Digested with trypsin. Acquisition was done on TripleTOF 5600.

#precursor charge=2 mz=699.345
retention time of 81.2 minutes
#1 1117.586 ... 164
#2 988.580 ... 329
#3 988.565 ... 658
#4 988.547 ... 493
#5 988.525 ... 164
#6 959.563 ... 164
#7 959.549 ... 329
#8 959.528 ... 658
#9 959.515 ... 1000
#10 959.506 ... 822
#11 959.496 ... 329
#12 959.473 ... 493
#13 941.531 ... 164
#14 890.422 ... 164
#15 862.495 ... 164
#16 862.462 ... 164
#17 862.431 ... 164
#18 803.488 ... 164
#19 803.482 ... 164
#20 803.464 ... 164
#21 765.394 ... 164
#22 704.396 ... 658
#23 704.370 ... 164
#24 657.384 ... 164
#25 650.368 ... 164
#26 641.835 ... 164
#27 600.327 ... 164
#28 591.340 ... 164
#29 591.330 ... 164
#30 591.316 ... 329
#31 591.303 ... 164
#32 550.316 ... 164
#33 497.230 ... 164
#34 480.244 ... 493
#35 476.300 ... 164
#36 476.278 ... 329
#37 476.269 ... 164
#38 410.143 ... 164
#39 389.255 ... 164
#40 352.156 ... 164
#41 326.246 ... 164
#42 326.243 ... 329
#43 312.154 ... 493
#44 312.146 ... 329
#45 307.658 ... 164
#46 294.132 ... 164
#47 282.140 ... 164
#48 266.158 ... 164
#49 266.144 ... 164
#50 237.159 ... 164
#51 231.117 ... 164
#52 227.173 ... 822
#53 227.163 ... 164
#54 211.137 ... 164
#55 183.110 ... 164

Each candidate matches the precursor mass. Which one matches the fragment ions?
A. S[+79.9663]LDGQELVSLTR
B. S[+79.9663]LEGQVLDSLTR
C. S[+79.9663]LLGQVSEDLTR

B, that is, S[+79.9663]LEGQVLDSLTR. Matched b and y ions stand at 3 for A, 7 for B and 2 for C.

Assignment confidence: 99%
Matched peaks: 704.396 (y6); 312.154 (b3-H3PO4); 988.547 (y9); 476.278 (y4); 591.316 (y5); 183.110 (b2-H3PO4); 389.255 (y3); 497.230 (b5-H3PO4); 803.464 (y7); 1117.586 (y10)